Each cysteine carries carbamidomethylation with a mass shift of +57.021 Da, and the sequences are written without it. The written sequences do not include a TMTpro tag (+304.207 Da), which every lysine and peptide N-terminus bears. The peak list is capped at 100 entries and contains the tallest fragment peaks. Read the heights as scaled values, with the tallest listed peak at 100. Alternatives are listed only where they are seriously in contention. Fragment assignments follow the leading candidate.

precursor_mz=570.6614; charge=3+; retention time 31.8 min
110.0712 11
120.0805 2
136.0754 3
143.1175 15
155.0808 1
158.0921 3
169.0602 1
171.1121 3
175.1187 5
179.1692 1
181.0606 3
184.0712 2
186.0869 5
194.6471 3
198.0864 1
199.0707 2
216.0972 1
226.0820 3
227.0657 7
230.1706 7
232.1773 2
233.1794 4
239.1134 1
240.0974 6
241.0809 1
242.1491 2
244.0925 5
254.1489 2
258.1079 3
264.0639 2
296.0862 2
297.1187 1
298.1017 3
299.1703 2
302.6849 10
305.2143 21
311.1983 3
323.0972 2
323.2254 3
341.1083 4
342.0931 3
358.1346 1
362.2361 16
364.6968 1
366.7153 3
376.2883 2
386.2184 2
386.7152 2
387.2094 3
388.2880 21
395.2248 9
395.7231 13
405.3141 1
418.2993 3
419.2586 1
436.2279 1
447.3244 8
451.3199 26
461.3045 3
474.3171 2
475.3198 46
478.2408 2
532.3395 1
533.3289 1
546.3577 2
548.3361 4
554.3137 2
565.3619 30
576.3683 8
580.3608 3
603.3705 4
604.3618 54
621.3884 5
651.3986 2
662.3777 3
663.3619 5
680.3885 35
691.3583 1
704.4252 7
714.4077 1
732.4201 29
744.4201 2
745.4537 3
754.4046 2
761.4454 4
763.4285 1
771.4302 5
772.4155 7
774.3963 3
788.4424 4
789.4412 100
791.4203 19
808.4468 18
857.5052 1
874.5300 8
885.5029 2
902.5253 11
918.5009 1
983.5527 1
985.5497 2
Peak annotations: 789.44 b5; 604.36 b3; 475.32 b2; 680.39 y3; 565.36 y2; 732.42 b4; 451.32 y1; 305.21 intact tag; 791.42 y4-NH3; 808.45 y4; 362.24 b1; 143.12 internal-GI-CO; 395.72 y4-H2O^2; 902.53 b6; 576.37 a3; 874.53 a6; 447.32 a2; 704.43 a4; 772.42 b5-NH3; 240.10 internal-EQ-H2O; 244.09 internal-QD; 663.36 y3-NH3; 771.43 b5-H2O; 186.09 internal-QG; 548.34 y2-NH3; 761.45 a5; 158.09 internal-QG-CO; 171.11 internal-GI; 662.38 y3-H2O; 258.11 internal-EQ; 299.17 internal-QGI; 242.15 internal-IQ; 885.50 b6-NH3; 714.41 b4-H2O; 216.10 internal-QD-CO; 358.13 internal-QDN
Best candidate: GLEQGIQDNK
Estimated probability: 0.99
Not ruled out: n/a
Molecular formula: C61[13C]14H126N16[15N]4O24
Precursor mass error: +1.1 ppm
Share of listed intensity explained: 73%
Bond coverage: 9 of 9
Taxon: Homo sapiens
Precursor neutral mass: 1708.962 Da
Residues whose order the peaks leave open: none

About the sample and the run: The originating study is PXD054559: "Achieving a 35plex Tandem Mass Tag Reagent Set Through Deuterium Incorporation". Species sampled: Homo sapiens. Sample details: material: cells. Proteolysis was carried out with trypsin. The technique used to fragment the peptides was HCD.